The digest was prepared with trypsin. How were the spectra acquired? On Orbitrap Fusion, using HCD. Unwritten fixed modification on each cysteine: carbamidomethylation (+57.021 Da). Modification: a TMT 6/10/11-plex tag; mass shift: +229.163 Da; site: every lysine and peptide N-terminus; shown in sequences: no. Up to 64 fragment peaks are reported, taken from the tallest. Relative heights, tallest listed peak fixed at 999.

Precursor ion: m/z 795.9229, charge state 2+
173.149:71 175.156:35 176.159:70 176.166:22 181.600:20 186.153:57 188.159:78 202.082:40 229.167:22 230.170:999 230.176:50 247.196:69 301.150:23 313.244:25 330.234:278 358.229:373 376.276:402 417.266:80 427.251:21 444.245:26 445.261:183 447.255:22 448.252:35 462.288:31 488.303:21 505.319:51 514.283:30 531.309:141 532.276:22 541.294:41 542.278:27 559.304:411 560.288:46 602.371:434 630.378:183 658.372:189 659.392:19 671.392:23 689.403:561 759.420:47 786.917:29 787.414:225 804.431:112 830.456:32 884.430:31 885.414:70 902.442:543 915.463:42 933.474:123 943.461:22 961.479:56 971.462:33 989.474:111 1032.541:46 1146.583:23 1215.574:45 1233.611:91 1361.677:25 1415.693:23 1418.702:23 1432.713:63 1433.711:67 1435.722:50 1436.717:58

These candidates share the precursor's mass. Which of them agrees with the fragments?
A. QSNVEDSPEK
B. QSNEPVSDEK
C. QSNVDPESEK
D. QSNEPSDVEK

QSNVEDSPEK, listed as A.

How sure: 99%
Interpreted peaks:
- 202.082: internal-SN
- 230.170: tag ion
- 301.150: internal-SNV
- 330.234: a(1)
- 358.229: b(1)
- 376.276: y(1)
- 417.266: a(2)
- 427.251: b(2)-18
- 445.261: b(2)
- 505.319: y(2)
- 531.309: a(3)
- 541.294: b(3)-18
- 542.278: b(3)-17
- 559.304: b(3)
- 602.371: y(3)
- 630.378: a(4)
- 658.372: b(4)
- 671.392: y(4)-18
- 689.403: y(4)
- 759.420: a(5)
- 786.917: precursor-18(2+)
- 787.414: b(5)
- 804.431: y(5)
- 884.430: b(6)-18
- 885.414: b(6)-17
- 902.442: b(6)
- 915.463: y(6)-18
- 933.474: y(6)
- 961.479: a(7)
- 971.462: b(7)-18
- 989.474: b(7)
- 1032.541: y(7)
- 1146.583: y(8)
- 1215.574: b(9)
- 1233.611: y(9)